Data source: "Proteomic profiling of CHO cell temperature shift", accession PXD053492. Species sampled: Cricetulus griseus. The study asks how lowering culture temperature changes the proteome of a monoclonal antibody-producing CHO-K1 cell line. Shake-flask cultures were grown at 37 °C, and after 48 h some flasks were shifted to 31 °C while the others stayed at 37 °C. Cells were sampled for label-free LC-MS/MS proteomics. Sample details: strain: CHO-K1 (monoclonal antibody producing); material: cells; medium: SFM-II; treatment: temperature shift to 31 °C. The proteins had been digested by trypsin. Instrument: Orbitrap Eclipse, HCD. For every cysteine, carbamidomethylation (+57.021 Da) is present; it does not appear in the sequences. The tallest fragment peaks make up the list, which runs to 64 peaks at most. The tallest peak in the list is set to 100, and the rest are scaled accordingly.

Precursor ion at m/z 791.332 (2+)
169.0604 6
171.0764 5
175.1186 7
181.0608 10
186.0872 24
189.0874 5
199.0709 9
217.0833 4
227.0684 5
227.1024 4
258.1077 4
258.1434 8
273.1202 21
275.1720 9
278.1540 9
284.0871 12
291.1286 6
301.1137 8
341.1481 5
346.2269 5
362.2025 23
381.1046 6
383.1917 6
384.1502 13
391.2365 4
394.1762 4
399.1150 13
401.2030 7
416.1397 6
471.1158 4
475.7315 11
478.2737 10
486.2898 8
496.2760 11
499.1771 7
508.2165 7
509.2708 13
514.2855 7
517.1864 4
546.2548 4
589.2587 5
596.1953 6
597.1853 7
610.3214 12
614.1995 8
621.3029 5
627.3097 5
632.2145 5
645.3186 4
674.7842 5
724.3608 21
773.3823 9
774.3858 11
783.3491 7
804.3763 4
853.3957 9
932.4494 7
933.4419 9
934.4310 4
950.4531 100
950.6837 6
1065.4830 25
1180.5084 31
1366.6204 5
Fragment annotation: 275.1720 -> y2 +QK, 362.2025 -> y3 +S, 509.2708 -> y4 +F, 610.3214 -> y5 +T, 724.3608 -> y6 +N, 853.3957 -> y7 +E, 950.4531 -> y8 +P, 475.7315 -> y8^2+, 1065.4830 -> y9 +D, 1180.5084 -> y10 +D, 217.0833 -> b2 +ES, 517.1864 -> b5 +GQD, 632.2145 -> b6 +D, 258.1434 -> y2-17, 932.4494 -> y8-18, 674.7842 -> y12-17^2+, 199.0709 -> b2-18, 384.1502 -> b4-18, 499.1771 -> b5-18, 614.1995 -> b6-18, 189.0874 -> a2, 186.0872 -> int(GQ), 227.1024 -> int(PE), 273.1202 -> int(SGQ), 301.1137 -> int(GQD), 416.1397 -> int(GQDD), 589.2587 -> int(PENTF)
Proposed sequence: ESGQDDPENTFSQK - confident, 99%
Calculated mass: 1580.6591 Da
Precursor neutral mass: 1580.649 Da